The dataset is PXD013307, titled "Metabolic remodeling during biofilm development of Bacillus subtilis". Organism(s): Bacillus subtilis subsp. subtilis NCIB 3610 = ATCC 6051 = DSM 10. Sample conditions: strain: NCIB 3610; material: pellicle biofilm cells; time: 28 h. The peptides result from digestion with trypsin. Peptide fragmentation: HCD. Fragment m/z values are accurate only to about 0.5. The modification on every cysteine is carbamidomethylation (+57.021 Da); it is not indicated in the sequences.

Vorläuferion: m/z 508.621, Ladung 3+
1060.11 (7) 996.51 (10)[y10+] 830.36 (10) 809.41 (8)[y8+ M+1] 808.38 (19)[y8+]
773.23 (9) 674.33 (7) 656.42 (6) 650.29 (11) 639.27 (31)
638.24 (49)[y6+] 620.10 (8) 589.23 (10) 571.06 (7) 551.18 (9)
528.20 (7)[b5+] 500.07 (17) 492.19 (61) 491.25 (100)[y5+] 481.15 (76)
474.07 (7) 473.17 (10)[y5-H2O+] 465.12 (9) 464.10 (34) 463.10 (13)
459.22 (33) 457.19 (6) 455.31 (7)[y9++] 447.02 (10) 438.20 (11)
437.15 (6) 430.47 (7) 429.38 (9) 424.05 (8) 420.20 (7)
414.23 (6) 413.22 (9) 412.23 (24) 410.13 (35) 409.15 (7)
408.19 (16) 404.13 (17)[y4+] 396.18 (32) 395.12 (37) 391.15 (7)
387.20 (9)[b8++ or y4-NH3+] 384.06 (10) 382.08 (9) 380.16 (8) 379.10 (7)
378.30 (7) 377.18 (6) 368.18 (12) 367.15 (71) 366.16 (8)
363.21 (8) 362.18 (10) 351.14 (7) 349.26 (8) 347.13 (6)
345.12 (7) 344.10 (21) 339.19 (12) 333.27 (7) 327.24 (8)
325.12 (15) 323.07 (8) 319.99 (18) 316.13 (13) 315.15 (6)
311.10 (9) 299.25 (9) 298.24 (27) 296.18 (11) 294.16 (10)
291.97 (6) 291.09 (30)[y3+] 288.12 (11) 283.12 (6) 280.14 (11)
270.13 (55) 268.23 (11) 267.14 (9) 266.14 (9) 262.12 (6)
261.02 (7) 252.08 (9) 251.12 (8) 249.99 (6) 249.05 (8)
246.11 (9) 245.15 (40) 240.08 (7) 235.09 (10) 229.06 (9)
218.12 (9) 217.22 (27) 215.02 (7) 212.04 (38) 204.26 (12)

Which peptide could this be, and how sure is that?
IAPFVSTGLFSLSGK - 99%

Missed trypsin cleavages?
No missed cleavages.

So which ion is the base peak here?
The ion at m/z 491.25 is y5+, corresponding to the last 5 residues (SLSGK), charge 1+.